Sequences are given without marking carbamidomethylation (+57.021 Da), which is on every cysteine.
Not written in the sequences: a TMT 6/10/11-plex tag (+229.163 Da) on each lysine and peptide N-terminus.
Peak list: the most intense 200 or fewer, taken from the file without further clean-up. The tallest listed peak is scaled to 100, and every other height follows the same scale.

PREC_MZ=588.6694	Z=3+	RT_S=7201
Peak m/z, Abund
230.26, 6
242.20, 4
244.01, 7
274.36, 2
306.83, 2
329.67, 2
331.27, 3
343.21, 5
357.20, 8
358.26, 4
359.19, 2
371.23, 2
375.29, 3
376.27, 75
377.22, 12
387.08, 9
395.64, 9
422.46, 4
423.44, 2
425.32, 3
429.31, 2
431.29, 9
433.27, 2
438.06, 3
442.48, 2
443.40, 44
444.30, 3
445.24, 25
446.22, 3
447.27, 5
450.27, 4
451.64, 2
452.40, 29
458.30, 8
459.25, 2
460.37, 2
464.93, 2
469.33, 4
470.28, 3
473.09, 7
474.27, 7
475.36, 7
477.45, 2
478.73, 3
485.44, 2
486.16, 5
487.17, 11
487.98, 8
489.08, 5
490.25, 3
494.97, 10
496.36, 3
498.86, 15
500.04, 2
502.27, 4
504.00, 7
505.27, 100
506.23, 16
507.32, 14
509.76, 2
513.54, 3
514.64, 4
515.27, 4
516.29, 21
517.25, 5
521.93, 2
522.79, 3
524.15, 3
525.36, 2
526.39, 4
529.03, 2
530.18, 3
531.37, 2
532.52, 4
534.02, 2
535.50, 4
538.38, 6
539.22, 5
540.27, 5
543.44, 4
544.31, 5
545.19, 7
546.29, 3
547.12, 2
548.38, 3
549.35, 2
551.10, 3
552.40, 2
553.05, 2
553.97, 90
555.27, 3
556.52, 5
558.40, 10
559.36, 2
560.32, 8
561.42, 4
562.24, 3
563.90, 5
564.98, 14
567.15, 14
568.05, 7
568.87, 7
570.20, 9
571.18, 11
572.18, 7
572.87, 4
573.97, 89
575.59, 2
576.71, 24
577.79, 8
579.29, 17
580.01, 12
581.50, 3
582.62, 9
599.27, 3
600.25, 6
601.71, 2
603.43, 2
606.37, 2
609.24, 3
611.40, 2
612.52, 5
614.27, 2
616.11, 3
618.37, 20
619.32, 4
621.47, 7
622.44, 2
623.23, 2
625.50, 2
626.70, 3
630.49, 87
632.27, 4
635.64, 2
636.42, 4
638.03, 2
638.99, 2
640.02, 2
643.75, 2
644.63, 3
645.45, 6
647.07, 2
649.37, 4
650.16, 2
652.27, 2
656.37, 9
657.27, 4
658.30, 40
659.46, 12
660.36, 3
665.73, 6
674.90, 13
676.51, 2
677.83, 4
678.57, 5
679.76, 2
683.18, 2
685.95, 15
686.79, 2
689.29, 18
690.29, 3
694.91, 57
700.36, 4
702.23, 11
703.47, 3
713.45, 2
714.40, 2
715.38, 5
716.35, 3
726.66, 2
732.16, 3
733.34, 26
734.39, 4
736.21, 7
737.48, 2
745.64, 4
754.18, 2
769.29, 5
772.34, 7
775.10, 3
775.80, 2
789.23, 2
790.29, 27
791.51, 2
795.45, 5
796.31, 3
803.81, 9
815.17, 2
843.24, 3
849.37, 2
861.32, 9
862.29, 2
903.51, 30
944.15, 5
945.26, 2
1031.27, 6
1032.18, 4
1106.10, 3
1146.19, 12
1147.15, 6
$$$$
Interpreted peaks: 376.27 y1 | 377.22 y1 13C | 395.64 b5^2+ | 431.29 y5^2+ | 443.40 b6-18^2+ | 445.24 b2 | 446.22 b2 13C | 452.40 b6^2+ | 505.27 y2 | 506.23 y2 13C | 516.29 b7^2+ | 564.98 b8-18^2+ | 573.97 b8^2+ | 582.62 prec-18^3+ | 618.37 y3 | 619.32 y3 13C | 630.49 b9^2+ | 685.95 b10-18^2+ | 689.29 b4 | 690.29 b4 13C | 694.91 b10^2+ | 733.34 y4 | 734.39 y4 13C | 790.29 b5 | 861.32 y5 | 862.29 y5 13C | 903.51 b6
Likeliest peptide: SQPFTLQDLEK, 0.99
PTMs: only the fixed ones
Molecular formula: C74[13C]8H132N16[15N]2O24
Calculated monoisotopic mass: 1762.9871 Da
Intensity explained: 46%
Backbone bonds with an ion: 8 of 10
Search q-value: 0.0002
Source protein: Midasin (MDN1, Q9NU22)
Position in protein: 2478-2488
Taxon: Homo sapiens

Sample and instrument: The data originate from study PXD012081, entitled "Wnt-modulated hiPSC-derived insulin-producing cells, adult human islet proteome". organism=Homo sapiens. Digest: trypsin. Note that the data were acquired on Orbitrap Fusion with CID fragmentation. MS2 resolution: low (0.5 m/z tolerance).